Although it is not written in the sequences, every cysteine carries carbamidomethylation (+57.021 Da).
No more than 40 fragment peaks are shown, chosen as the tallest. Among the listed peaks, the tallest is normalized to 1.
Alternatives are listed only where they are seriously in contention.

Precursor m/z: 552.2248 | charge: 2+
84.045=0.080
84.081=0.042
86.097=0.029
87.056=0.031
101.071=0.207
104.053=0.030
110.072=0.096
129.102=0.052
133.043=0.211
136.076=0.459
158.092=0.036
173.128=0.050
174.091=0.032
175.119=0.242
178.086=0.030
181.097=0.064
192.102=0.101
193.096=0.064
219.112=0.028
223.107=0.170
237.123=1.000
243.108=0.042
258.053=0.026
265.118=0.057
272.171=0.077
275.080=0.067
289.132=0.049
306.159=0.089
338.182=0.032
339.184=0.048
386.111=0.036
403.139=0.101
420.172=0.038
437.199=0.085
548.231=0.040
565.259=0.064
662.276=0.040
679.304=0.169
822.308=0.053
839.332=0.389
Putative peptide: TYCNQMMR
Match confidence: 99%
Other possibilities: none
Modified residues: only the fixed ones; Precursor error: -0.7 ppm; Bond coverage: 6 of 7; Observed mass: 1102.435 Da; Specificity: one end was not made by the enzyme
Peak labels:
  84.05 immonium Q-17
  87.06 immonium N
  101.07 immonium Q
  104.05 immonium M
  133.04 immonium C(cam)
  136.08 immonium Y
  158.09 y1-17
  175.12 y1
  237.12 a2
  243.11 internal NQ
  265.12 b2
  275.08 internal CN
  289.13 y2-17
  306.16 y2
  403.14 internal CNQ
  420.17 y6^2+
  437.20 y3
  548.23 y4-17
  565.26 y4
  662.28 y5-17
  679.30 y5
  822.31 y6-17
  839.33 y6

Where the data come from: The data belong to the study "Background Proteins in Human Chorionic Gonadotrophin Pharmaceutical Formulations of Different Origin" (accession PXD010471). Material from Homo sapiens was analysed. The study surveys proteins other than human chorionic gonadotrophin in commercial hCG pharmaceutical formulations. Several batches of urine-derived products and one recombinant product were digested and analysed by shotgun proteomics to identify contaminating urinary proteins. Proteins were cut into peptides with trypsin. Fragmentation: HCD; instrument: Q Exactive.